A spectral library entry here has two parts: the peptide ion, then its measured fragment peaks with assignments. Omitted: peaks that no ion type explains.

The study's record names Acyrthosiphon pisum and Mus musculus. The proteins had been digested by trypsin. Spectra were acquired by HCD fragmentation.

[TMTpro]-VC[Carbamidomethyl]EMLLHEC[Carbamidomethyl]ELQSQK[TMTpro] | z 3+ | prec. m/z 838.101
BEGIN PEAKS
110.0714 | 100% "imm H"
451.3205 | 42% "y1"
937.4817 | 42% "b5"
1050.5669 | 40% "b6"
666.4111 | 28% "y3"
824.3958 | 28% "b4"
305.2148 | 21% "tag ion"
803.3726 | 20% "b10^2"
693.3561 | 20% "b3"
794.4712 | 18% "y4"
658.8381 | 16% "b8^2"
END PEAKS
Assignment confidence: confident

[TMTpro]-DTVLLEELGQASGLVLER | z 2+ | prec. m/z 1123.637
BEGIN PEAKS
733.4418 | 100% "b4"
620.3579 | 77% "b3"
1513.8232 | 73% "y14"
1400.7390 | 73% "y13"
1626.9064 | 68% "y15"
420.2418 | 66% "b1"
175.1190 | 65% "y1"
1029.5697 | 58% "y10"
1271.6960 | 56% "y12"
1142.6534 | 52% "y11"
846.5259 | 51% "b5"
1827.0212 | 49% "y17"
521.2894 | 49% "b2"
1104.6125 | 46% "b7"
975.5696 | 39% "b6"
1114.6274 | 29% "prec-18^2"
1217.6973 | 23% "b8"
592.3629 | 23% "a3"
844.4879 | 23% "y8"
305.2146 | 22% "tag ion"
1725.9756 | 22% "y16"
773.4503 | 16% "y7"
686.4188 | 12% "y6"
972.5469 | 11% "y9"
END PEAKS
Assignment confidence: confident

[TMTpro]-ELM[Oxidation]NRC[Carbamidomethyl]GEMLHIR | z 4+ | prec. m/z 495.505
BEGIN PEAKS
425.2622 | 100% "y3"
655.8116 | 83% "b8^2"
110.0713 | 73% "imm H"
175.1190 | 54% "y1"
538.3463 | 49% "y4"
288.2032 | 45% "y2"
213.1347 | 43% "y3^2"
434.2573 | 37% "b1"
741.3769 | 35% "y12-64^2"
721.3316 | 28% "b9^2"
684.8352 | 27% "y11-64^2"
669.3868 | 22% "y5"
547.3414 | 21% "b2"
591.2903 | 19% "b7^2"
479.5049 | 18% "prec-64^4"
643.3167 | 17% "y10^2"
251.1505 | 14% "int LH"
223.1555 | 11% "int LH-28"
408.2357 | 11% "y3-17"
479.7552 | 10% "prec-64^4 13C"
305.2147 | 10% "tag ion"
773.3759 | 9% "y12^2"
716.8345 | 9% "y11^2"
269.6769 | 8% "y4^2"
1015.4820 | 7% "y8"
406.2624 | 6% "a1"
END PEAKS
Assignment confidence: confident

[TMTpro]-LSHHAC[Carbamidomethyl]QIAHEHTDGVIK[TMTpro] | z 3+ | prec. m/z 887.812
BEGIN PEAKS
451.3203 | 100% "y1"
110.0713 | 96% "imm H"
720.4924 | 82% "y4"
626.3338 | 64% "b8^2"
936.5674 | 56% "y6"
564.4047 | 56% "y2"
779.4490 | 54% "b4"
730.3820 | 52% "b10^2"
569.7914 | 52% "b7^2"
661.8511 | 51% "b9^2"
1073.6221 | 50% "y7"
1251.6606 | 46% "b8"
418.2986 | 44% "b1"
642.3900 | 44% "b3"
794.9031 | 43% "b11^2"
305.2150 | 41% "tag ion"
835.5197 | 41% "y5"
863.4339 | 40% "b12^2"
1322.6908 | 38% "b9"
881.8039 | 36% "prec-18^3"
971.4682 | 31% "b14^2"
1138.5745 | 30% "b7"
1459.7531 | 28% "b10"
850.4869 | 27% "b5"
END PEAKS
Assignment confidence: confident